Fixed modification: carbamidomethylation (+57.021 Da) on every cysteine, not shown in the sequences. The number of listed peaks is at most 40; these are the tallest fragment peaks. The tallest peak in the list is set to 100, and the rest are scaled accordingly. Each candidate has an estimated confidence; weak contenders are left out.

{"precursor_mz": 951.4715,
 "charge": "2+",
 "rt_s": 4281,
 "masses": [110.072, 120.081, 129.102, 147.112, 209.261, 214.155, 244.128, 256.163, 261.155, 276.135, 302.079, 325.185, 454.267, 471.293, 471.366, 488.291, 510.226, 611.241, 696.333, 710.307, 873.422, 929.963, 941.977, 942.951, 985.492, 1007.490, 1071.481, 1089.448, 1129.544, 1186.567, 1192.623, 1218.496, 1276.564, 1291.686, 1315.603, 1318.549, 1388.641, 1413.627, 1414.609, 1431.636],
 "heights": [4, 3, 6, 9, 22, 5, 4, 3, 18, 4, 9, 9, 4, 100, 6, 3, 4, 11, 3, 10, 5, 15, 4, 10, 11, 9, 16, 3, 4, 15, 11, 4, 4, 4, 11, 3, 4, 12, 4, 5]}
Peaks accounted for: y1 = 147.112; y2 = 261.155; y4 = 471.293; y10 = 1192.623; y11 = 1291.686; y15++ = 873.422; b2 = 244.128; b5 = 611.241; b6 = 710.307; b9 = 1089.448; b11 = 1318.549; b12 = 1431.636; y4-NH3 = 454.267; b12-H2O = 1413.627; b12-NH3 = 1414.609; a1 = 129.102; parent-NH3++ = 942.951; internal PLN = 325.185; imm H = 110.072
Match: [Carbamyl]-ISDDHVSEYQTIPLNK, probability 0.75

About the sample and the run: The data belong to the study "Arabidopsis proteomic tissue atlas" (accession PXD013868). The biological source of the sample is Arabidopsis thaliana. Sample details: strain: Columbia-0; genotype: wild type. Protein digestion was performed with trypsin. Which instrument and fragmentation? Q Exactive HF and HCD.